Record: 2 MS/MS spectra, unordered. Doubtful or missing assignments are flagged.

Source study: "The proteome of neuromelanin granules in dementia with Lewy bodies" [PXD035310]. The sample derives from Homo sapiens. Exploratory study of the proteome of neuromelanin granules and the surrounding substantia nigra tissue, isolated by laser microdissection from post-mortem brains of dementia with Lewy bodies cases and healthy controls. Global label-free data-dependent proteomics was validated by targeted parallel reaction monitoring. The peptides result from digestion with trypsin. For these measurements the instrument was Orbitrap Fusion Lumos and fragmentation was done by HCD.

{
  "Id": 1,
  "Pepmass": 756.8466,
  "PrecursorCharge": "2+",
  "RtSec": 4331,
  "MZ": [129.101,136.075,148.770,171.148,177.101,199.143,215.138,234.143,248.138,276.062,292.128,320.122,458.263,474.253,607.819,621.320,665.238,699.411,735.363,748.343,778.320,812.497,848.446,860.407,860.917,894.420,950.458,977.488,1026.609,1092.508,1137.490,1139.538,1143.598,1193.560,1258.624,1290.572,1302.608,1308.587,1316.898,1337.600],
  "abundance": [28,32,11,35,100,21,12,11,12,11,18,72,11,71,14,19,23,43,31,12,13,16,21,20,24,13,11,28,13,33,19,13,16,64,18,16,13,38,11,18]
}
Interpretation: (+57.02)-FDTDELNFPTEK [0.80]; or other [0.20]
Measured neutral mass: 1511.679 Da
Fragment annotation: 129.101 is y1-H2O+; 177.101 is a1+; 292.128 is a2+; 320.122 is b2+; 474.253 is y4+; 621.320 is y5+; 665.238 is b5+; 735.363 is y6+; 778.320 is b6+; 848.446 is y7+; 977.488 is y8+; 1092.508 is y9+; 1193.560 is y10+; 1290.572 is y11-H2O+; 1308.587 is y11+

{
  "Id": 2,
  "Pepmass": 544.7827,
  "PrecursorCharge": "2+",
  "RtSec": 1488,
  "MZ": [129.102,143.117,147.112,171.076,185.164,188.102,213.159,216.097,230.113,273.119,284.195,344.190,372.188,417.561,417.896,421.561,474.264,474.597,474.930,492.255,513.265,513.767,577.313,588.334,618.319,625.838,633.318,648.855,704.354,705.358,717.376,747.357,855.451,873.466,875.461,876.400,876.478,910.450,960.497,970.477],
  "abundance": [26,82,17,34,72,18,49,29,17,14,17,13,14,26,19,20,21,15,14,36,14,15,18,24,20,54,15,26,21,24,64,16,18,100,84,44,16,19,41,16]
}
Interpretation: (+57.02)-ASGVEGADVVK [0.80]; or other [0.20]
Measured neutral mass: 1087.551 Da
Fragment annotation: 129.102 is y1-H2O+; 147.112 is y1+; 188.102 is a2+; 216.097 is b2+; 273.119 is b3+; 344.190 is a4+; 372.188 is b4+; 588.334 is y6+; 717.376 is y7+; 855.451 is y9-H2O+; 873.466 is y9+; 960.497 is y10+